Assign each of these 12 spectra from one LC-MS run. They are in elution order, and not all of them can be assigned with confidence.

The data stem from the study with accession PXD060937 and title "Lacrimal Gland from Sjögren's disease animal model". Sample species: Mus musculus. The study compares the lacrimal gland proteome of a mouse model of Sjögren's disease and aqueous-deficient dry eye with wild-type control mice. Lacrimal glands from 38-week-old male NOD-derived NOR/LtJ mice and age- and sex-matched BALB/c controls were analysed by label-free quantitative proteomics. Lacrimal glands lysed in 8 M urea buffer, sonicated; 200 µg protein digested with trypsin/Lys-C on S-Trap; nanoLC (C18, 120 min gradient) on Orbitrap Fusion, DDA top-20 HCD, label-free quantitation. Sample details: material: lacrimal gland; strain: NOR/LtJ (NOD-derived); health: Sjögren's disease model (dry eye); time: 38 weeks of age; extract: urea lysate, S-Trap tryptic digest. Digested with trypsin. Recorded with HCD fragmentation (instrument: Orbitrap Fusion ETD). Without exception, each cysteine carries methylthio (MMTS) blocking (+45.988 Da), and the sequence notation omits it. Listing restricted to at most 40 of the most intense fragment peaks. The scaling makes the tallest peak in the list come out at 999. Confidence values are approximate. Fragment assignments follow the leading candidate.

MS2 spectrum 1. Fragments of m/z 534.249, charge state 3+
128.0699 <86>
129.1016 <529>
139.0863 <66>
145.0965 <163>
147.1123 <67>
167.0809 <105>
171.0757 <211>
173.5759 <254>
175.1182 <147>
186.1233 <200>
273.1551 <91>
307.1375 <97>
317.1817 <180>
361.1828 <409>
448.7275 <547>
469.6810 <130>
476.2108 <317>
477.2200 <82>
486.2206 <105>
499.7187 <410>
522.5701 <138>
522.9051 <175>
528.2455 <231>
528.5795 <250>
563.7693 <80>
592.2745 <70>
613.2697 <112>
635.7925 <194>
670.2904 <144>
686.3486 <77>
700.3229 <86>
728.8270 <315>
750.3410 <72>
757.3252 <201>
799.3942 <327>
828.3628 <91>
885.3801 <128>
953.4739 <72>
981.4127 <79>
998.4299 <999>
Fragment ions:
| m/z | ion |
|---|---|
| 175.1182 | y1 +R |
| 613.2697 | b8 |
| 670.2904 | b9 +G |
| 757.3252 | b10 +S |
| 528.2455 | precursor-H2O+++ |
| 528.5795 | precursor-NH3+++ |
Likeliest peptide: DGPAGGTGGSGGPGGSLGSR
Estimated confidence: low
Measured neutral mass: 1599.725 Da

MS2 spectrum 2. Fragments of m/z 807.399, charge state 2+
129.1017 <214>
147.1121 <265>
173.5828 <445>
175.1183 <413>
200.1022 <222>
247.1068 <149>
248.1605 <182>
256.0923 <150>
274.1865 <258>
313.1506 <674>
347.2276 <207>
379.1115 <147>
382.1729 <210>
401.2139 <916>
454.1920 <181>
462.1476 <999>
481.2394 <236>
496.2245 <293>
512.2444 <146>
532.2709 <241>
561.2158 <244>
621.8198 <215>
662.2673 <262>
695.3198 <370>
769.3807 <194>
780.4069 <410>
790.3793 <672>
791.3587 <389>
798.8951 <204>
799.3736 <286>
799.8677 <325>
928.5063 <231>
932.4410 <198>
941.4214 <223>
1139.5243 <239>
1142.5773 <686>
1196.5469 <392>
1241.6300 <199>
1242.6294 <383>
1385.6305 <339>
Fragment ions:
| m/z | ion |
|---|---|
| 147.1121 | y1 +K |
| 1241.6300 | y11 |
| 129.1017 | y1-H2O |
| 256.0923 | b3-H2O |
| 798.8951 | precursor-NH3++ |
Likeliest peptide: EGSVGEQGTHLQLMK
Estimated confidence: low
Measured neutral mass: 1612.783 Da

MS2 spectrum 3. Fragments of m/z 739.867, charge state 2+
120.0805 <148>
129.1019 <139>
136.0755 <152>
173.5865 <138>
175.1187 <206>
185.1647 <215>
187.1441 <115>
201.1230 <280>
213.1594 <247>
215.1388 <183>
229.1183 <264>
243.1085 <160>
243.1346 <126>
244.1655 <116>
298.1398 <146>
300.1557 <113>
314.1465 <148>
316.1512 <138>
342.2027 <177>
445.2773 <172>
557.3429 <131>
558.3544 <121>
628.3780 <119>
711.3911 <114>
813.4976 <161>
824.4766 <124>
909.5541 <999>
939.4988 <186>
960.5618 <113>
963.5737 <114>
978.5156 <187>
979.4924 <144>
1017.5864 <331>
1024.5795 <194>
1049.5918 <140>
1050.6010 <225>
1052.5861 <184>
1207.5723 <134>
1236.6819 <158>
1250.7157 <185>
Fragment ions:
| m/z | ion |
|---|---|
| 244.1655 | y2 +PK |
| 1207.5723 | y11 |
| 215.1388 | b2 +IT |
| 129.1019 | y1-H2O |
| 187.1441 | a2 |
Likeliest peptide: ITGCDSAVDLTLPK
Estimated confidence: low
Measured neutral mass: 1477.719 Da
Probable second peptide in the scan: VLELDPALAPVVSR (2+), giving y1 175.1187, b2 213.1594, b3 342.2027, y5 557.3429, y6 628.3780, y9 909.5541, y10 1024.5795

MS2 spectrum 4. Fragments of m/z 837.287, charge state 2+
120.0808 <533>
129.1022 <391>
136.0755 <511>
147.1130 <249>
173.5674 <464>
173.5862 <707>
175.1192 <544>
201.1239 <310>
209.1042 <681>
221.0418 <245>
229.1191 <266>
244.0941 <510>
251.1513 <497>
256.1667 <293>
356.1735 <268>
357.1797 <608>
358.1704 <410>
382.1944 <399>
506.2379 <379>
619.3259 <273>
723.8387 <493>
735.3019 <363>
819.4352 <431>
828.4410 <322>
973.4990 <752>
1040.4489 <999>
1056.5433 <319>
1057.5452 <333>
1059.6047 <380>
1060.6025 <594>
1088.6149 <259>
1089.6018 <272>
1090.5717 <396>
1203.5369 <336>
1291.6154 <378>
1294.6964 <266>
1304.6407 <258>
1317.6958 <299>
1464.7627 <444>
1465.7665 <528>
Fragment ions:
| m/z | ion |
|---|---|
| 175.1192 | y1 +R |
| 735.3019 | y6 |
| 1040.4489 | y9 +GFT |
| 221.0418 | b2 +CA |
| 120.0808 | imm(F) |
| 136.0755 | imm(Y) |
Likeliest peptide: CACTYGFTGPQCER
Estimated confidence: fairly high
Modifications: only the fixed ones | Measured neutral mass: 1672.559 Da

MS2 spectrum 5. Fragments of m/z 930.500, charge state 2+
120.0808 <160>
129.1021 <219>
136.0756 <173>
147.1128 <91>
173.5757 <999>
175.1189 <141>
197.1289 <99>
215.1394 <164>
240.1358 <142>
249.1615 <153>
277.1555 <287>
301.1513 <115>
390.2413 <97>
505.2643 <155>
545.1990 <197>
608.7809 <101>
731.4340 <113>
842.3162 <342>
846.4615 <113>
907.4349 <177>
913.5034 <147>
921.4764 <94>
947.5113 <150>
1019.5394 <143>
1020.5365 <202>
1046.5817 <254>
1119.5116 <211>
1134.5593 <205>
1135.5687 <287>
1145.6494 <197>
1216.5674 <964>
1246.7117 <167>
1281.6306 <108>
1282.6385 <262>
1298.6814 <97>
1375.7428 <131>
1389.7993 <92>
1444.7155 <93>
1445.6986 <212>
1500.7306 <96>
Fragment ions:
| m/z | ion |
|---|---|
| 147.1128 | y1 +K |
| 846.4615 | y8 |
| 947.5113 | y9 +T |
| 1046.5817 | y10 +V |
| 1145.6494 | y11 +V |
| 1375.7428 | y13 +ET |
| 913.5034 | b8 |
| 129.1021 | y1-H2O |
| 240.1358 | b2-H2O |
Likeliest peptide: KENIETVVTGSLDDLVK
Estimated confidence: fairly high
Modifications: none | Measured neutral mass: 1858.985 Da

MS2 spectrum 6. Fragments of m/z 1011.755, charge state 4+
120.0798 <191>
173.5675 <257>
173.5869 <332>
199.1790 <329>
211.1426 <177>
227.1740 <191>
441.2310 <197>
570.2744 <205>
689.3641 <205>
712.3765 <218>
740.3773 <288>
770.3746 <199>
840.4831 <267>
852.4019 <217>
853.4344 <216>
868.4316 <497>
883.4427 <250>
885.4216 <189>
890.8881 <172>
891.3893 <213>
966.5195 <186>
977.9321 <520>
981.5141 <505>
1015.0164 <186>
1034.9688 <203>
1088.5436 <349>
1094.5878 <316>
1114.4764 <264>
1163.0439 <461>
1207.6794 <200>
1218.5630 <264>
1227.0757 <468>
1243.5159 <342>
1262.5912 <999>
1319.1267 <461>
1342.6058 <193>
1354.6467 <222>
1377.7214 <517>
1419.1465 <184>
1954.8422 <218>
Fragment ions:
| m/z | ion |
|---|---|
| 852.4019 | y6 |
| 1114.4764 | y8 +CL |
| 1243.5159 | y9 +E |
| 1342.6058 | y10 +V |
| 1954.8422 | y16 |
| 977.9321 | y16++ |
| 1419.1465 | y25++ |
| 227.1740 | b2 +II |
| 1094.5878 | b10 |
| 1207.6794 | b11 +L |
| 199.1790 | a2 |
| 441.2310 | internal PTLE |
| 570.2744 | internal PTLEE |
Likeliest peptide: IIPTLEEGLQLPSPTATSQLPLESDAVECLNYQHYK
Estimated confidence: low
Measured neutral mass: 4042.991 Da

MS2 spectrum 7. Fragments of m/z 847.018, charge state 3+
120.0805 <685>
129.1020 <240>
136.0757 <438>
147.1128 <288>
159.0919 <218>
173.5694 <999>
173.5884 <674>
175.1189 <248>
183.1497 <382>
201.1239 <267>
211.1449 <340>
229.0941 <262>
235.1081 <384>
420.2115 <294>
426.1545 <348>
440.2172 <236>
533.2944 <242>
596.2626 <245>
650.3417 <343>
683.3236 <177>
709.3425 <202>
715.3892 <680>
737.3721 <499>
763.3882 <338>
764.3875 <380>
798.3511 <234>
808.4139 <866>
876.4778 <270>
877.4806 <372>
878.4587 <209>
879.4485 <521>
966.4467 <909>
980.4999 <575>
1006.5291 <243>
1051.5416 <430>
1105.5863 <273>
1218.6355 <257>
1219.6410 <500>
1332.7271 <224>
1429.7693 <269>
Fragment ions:
| m/z | ion |
|---|---|
| 175.1189 | y1 +R |
| 683.3236 | y5 |
| 798.3511 | y6 +D |
| 966.4467 | y8 +PA |
| 229.0941 | b2 +NN |
| 120.0805 | imm(F) |
| 136.0757 | imm(Y) |
| 159.0919 | imm(W) |
Likeliest peptide: NNMWFDFGFDNNAPADMDYVR
Estimated confidence: fairly high
Modifications: none | Measured neutral mass: 2538.032 Da
Probable second peptide in the scan: LCYVALDFEQEMATAASSSSLEK (3+), giving y1 147.1128, b3 426.1545, b5 596.2626, y6 650.3417, b6 709.3425, y7 737.3721, y8 808.4139, y9 879.4485, y10 980.4999, y11 1051.5416

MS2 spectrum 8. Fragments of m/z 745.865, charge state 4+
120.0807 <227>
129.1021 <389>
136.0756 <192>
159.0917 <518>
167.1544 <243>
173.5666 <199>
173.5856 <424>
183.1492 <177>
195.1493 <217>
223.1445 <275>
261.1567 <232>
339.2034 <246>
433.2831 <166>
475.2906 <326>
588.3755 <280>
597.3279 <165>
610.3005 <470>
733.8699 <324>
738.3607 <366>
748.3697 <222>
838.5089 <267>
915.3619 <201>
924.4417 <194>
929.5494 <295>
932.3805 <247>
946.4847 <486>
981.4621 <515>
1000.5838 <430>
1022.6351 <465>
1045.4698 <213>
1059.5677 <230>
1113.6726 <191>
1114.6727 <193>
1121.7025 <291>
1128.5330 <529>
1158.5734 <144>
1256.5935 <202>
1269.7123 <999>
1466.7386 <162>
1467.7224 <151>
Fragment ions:
| m/z | ion |
|---|---|
| 610.3005 | y5 |
| 738.3607 | y6 +Q |
| 924.4417 | y7 +W |
| 981.4621 | y8 +G |
| 1128.5330 | y9 +F |
| 1256.5935 | y10 +Q |
| 1466.7386 | y12 +PL |
| 733.8699 | y12++ |
| 932.3805 | b8 |
| 1045.4698 | b9 +L |
| 915.3619 | b8-NH3 |
| 339.2034 | internal PLQ |
| 120.0807 | imm(F) |
| 136.0756 | imm(Y) |
| 159.0917 | imm(W) |
Likeliest peptide: YGPENEQNLLWGLPLQFGWQYQSGR
Estimated confidence: fairly high
Modifications: none | Measured neutral mass: 2979.431 Da

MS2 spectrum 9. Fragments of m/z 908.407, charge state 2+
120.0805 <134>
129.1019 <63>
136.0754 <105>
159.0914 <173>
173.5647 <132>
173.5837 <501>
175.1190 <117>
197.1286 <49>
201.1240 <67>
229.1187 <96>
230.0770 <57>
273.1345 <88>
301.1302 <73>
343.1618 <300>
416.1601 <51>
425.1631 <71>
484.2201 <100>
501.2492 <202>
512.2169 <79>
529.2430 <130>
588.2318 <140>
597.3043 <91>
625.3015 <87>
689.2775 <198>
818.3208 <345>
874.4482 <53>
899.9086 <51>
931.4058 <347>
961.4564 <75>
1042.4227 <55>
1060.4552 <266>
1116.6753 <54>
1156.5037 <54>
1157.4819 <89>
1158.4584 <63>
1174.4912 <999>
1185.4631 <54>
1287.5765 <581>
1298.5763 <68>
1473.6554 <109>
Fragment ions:
| m/z | ion |
|---|---|
| 175.1190 | y1 +R |
| 425.1631 | y3 +CT |
| 588.2318 | y4 +Y |
| 689.2775 | y5 +T |
| 818.3208 | y6 +E |
| 931.4058 | y7 +L |
| 1060.4552 | y8 +E |
| 1174.4912 | y9 +N |
| 1287.5765 | y10 +L |
| 1473.6554 | y11 +W |
| 229.1187 | b2 +LD |
| 343.1618 | b3 +N |
| 529.2430 | b4 +W |
| 512.2169 | b4-NH3 |
| 625.3015 | b5-NH3 |
| 201.1240 | a2 |
| 501.2492 | a4 |
| 230.0770 | internal DN |
| 273.1345 | internal NW-CO |
| 301.1302 | internal NW |
| 416.1601 | internal DNW |
| 136.0754 | imm(Y) |
| 159.0914 | imm(W) |
Likeliest peptide: LDNWLNELETYCTR
Estimated confidence: high
Modifications: only the fixed ones | Measured neutral mass: 1814.799 Da

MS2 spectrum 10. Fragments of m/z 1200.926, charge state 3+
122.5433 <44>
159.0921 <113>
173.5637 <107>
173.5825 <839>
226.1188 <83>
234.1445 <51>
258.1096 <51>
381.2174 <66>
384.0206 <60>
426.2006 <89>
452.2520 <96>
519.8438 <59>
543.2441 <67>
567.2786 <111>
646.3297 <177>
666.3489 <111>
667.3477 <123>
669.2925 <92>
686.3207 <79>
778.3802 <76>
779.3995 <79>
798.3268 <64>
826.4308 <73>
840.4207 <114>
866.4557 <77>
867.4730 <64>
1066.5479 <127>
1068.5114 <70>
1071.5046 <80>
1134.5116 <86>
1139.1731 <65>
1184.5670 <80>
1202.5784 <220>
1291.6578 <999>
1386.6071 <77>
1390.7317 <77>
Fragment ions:
| m/z | ion |
|---|---|
| 234.1445 | y2 +SK |
| 381.2174 | y3 +F |
| 452.2520 | y4 +A |
| 567.2786 | y5 +D |
| 666.3489 | y6 +V |
| 866.4557 | y8 +SI |
| 1066.5479 | y10 +AE |
| 1291.6578 | y12 +PQ |
| 646.3297 | y12++ |
| 1390.7317 | y13 +V |
| 686.3207 | b7 |
| 669.2925 | b7-NH3 |
| 226.1188 | internal PQ |
| 258.1096 | internal EQ |
| 426.2006 | internal PQAE |
| 159.0921 | imm(W) |
Likeliest peptide: LGGDNTQLEAAEWLGLLGDEQVPQAESIVDAFSK
Estimated confidence: fairly high
Modifications: none | Measured neutral mass: 3599.756 Da

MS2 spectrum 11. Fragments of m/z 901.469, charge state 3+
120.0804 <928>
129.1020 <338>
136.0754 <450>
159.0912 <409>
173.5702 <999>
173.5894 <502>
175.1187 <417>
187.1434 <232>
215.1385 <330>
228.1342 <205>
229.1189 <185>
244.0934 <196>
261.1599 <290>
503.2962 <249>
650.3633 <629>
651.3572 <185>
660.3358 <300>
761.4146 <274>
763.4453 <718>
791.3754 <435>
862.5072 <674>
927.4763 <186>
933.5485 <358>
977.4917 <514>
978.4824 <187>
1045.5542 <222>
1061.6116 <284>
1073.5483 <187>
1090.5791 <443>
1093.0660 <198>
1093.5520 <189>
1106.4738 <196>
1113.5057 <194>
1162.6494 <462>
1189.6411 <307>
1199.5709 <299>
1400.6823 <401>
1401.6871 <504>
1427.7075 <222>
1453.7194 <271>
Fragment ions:
| m/z | ion |
|---|---|
| 175.1187 | y1 +R |
| 503.2962 | y4 +INT |
| 650.3633 | y5 +F |
| 763.4453 | y6 +I |
| 862.5072 | y7 +V |
| 933.5485 | y8 +A |
| 1061.6116 | y9 +Q |
| 1162.6494 | y10 +T |
| 229.1189 | b2 +LD |
| 120.0804 | imm(F) |
| 136.0754 | imm(Y) |
Likeliest peptide: LDTLCDLYETLTITQAVIFINTR
Estimated confidence: low
Could also be: LDTLCDLYETLTITQAVIFLNTR - low
Measured neutral mass: 2701.385 Da

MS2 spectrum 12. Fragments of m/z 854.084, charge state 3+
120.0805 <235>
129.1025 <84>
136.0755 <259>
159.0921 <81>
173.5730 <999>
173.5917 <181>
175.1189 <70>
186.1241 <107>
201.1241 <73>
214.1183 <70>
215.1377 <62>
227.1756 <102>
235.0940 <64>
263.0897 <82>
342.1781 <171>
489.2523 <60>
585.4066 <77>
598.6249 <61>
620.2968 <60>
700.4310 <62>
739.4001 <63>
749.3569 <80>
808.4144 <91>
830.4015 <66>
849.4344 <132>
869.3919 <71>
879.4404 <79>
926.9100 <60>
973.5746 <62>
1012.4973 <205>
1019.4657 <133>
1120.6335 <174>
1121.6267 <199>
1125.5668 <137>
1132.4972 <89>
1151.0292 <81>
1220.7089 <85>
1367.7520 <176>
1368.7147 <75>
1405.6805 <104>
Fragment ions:
| m/z | ion |
|---|---|
| 175.1189 | y1 +R |
| 585.4066 | y5 |
| 700.4310 | y6 +D |
| 849.4344 | y7 +C |
| 1012.4973 | y8 +Y |
| 1125.5668 | y9 +L |
| 620.2968 | b5 |
| 136.0755 | imm(Y) |
Likeliest peptide: EDYLVEAMEILELYCDLLLAR
Estimated confidence: fairly high
Modifications: only the fixed ones | Measured neutral mass: 2559.230 Da